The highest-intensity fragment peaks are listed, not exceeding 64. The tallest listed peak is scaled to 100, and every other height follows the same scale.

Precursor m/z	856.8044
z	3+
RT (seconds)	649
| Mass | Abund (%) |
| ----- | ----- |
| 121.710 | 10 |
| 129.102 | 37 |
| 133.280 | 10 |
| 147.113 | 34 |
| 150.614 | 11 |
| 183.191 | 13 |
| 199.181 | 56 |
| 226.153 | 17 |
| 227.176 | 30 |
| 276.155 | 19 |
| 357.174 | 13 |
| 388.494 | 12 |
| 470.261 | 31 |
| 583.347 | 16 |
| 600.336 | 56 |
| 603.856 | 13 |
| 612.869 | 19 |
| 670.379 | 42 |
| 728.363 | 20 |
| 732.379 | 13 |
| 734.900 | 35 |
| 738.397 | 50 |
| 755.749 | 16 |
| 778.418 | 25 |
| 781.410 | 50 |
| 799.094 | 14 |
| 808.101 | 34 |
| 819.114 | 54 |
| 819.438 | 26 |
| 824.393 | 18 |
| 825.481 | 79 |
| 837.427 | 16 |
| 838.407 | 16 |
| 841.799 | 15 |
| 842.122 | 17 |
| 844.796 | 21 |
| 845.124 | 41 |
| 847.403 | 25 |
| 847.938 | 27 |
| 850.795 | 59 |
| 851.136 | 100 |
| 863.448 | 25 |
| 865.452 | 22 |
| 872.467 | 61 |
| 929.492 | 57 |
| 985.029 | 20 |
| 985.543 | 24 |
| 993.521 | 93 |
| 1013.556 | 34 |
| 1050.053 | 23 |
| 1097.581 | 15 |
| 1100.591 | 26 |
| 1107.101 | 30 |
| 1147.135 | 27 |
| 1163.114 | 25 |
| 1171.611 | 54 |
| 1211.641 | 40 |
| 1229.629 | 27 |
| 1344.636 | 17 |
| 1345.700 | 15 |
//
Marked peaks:
ion	m/z
p-NH3+++	851.136
y17++	993.521
y7+	825.481
b15++	872.467
p-H2O+++	850.795
y16++	929.492
y5+	600.336
a2+	199.181
y20++	1171.611
y20+++	781.410
y19+++	738.397
b11++	670.379
b21++	1211.641
y1-H2O+	129.102
b12++	734.900
y1+	147.113
y9+	1013.556
b4+	470.261
y19++	1107.101
b2+	227.176
b20++	1147.135
y11+	1229.629
y10+	1100.591
b13++	778.418
y20-NH3++	1163.114
b15-H2O++	863.448
y18++	1050.053
y13-NH3++	728.363
b17++	985.029
b10++	612.869
y2+	276.155
PK internal	226.153
b5+	583.347
b19++	1097.581
b10-H2O++	603.856
LEN internal	357.174
Suggested sequence: ILENIKKEKQDESSTPKPQVEK - near certain
Formula: C111H190N30O39
Theoretical neutral mass: 2567.3806 Da
Cleavages seen: 14 of 21
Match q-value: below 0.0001
From protein: Protein-glutamate methylesterase/protein-glutamine glutaminase (cheB, P62647)
Taxon: Methanococcus maripaludis

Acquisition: Species in the dataset: Nitratidesulfovibrio vulgaris str. Hildenborough and Methanococcus maripaludis S2. Recorded for this sample: treatment: monoculture; material: whole cells; medium: CCMA medium, anaerobic, 37 °C; time: stationary phase. The digesting enzyme was trypsin. Fragment spectra were generated by HCD and measured on Orbitrap Exploris 480.